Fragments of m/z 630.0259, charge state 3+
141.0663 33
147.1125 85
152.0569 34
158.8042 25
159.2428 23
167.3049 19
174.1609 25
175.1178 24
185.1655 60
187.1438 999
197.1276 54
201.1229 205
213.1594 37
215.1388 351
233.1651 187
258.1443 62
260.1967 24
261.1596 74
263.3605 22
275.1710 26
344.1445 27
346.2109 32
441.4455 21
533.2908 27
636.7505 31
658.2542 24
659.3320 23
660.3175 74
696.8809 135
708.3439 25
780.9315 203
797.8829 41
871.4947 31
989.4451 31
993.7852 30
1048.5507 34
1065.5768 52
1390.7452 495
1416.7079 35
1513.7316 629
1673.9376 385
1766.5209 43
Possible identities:
1. TIIGLPVEH[+57.0215]GVQQLAQK (confidence 70%)
2. something else (confidence 30%)
Observed mass: 1887.056 Da
Peak assignments: 147.1125 [y1] | 187.1438 [a2] | 197.1276 [b2-18] | 215.1388 [b2] | 258.1443 [y2-17] | 275.1710 [y2] | 346.2109 [y3] | 533.2908 [y9^2] | 780.9315 [y14^2] | 871.4947 [y8] | 1048.5507 [y9-17] | 1065.5768 [y9] | 1390.7452 [y12] | 1673.9376 [y15]

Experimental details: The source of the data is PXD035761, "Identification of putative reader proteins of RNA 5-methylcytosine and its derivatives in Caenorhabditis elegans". Taxon: Caenorhabditis elegans. The peptides come from proteins digested with trypsin. MS instrument: Q Exactive. Where isotope peaks gave a fragment's charge, it was converted to its singly charged m/z.